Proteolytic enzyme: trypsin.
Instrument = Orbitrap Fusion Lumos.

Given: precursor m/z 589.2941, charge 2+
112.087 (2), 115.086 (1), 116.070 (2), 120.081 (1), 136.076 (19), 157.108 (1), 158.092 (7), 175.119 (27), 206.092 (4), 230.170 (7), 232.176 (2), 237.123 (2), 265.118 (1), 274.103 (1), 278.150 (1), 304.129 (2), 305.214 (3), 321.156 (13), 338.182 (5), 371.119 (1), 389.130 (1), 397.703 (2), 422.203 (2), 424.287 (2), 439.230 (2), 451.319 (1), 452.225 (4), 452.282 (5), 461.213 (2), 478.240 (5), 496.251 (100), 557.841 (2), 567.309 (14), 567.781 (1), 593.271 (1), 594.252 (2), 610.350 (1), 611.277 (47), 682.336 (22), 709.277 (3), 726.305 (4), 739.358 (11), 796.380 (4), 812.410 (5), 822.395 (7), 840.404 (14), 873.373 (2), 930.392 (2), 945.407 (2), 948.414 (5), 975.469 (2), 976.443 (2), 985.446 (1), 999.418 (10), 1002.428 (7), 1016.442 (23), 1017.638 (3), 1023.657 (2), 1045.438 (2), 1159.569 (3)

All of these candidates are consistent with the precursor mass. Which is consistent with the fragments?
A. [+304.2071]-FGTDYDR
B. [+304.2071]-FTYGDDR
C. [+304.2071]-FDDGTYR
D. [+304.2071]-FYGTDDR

C, sequence [+304.2071]-FDDGTYR. Tally of matched b and y ions: 4 for A, 3 for B, 11 for C and 3 for D.

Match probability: 99%
Labelled peaks: y1 175.119, y2 338.182, y3 439.230, y4 496.251, y5 611.277, y6 726.305, b1 452.282, b2 567.309, b3 682.336, b4 739.358, b5 840.404, y1-H2O 157.108, y1-NH3 158.092, y2-NH3 321.156, y3-NH3 422.203, y4-H2O 478.240, y5-H2O 593.271, y5-NH3 594.252, y6-NH3 709.277, b5-H2O 822.395, a1 424.287, a5 812.410, internal-TY-CO 237.123, internal-TY 265.118, internal-DGT 274.103, internal-DDGT 389.130, R-NH3 immonium 112.087, F immonium 120.081, Y immonium 136.076, cleaved tag 305.214